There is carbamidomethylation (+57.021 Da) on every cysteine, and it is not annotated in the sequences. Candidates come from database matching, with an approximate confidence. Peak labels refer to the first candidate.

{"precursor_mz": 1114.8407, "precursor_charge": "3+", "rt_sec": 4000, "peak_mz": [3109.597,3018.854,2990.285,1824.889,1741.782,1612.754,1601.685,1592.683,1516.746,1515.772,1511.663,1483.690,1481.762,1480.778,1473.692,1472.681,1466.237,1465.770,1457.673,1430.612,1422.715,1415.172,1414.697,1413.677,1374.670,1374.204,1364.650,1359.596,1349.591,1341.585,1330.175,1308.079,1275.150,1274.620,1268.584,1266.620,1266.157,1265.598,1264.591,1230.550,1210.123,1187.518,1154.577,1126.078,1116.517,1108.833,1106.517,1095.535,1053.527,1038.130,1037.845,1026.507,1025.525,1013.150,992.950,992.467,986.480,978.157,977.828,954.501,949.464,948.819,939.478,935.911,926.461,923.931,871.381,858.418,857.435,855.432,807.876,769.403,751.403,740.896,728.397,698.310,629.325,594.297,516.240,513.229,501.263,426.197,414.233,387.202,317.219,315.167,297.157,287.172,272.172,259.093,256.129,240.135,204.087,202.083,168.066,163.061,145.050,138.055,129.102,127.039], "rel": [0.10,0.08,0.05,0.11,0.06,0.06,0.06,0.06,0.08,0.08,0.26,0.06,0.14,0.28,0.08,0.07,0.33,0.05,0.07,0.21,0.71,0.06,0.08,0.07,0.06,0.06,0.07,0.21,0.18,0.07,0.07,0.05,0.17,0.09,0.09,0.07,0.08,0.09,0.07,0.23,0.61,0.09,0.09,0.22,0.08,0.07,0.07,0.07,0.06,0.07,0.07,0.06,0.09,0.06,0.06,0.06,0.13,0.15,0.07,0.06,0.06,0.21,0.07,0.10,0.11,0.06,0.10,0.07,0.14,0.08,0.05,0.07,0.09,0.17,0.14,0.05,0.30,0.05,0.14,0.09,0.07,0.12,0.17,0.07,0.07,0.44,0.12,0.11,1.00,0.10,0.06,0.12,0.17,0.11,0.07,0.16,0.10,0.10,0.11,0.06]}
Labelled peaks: 272.17 is y2 +PR, 387.20 is y3 +D, 516.24 is y4 +E, 629.33 is y5 +I, 315.17 is y5++, 728.40 is y6 +V, 857.44 is y7 +E, 986.48 is y8 +E, 1230.55 is y10 +DE, 1359.60 is y11 +E, 1472.68 is y12 +L, 769.40 is b7, 1025.53 is b9 +QQ, 1154.58 is b10 +E, 1483.69 is b13 +EEA, 1612.75 is b14 +E, 1741.78 is b15 +E, 871.38 is b15++, 935.91 is b16++ +E, 992.47 is b17++ +L, 1308.08 is b22++, 1341.59 is y11-H2O, 240.14 is b2-H2O, 751.40 is b7-H2O, 1265.60 is b11-H2O, 698.31 is b12-NH3++, 1108.83 is p-H2O+++, 1473.69 is y12 iso1
Putative peptide: EKPVTDVQQEEEAEEELEDEEEVIEDPR, 99%
Mass error: +6.2 ppm
Matched intensity: 33%
Bond coverage: 16 of 27
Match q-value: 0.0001
Protein match: Nucleolar complex protein 3 homolog (Noc3l, Q8VI84)
Protein's organism: Mus musculus
Order taken from the database: E1-V7, E11-A13, D19-E20, P27-R28

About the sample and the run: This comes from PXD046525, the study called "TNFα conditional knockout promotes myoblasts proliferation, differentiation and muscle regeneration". The biological source of the sample is Mus musculus. The study asks how loss of TNFα in muscle affects myoblast differentiation and which proteins in the TNFα pathway change. Primary myoblasts from floxed control and TNFα conditional knockout mice were differentiated for 2 days, and their nuclear and cytoplasmic proteins were profiled separately. Sample details: material: primary myoblasts; genotype: floxed control (Tnf flox); time: 2 days differentiation; extract: nuclear protein fraction. Cleaved with trypsin. Acquisition: HCD on Orbitrap Exploris 480.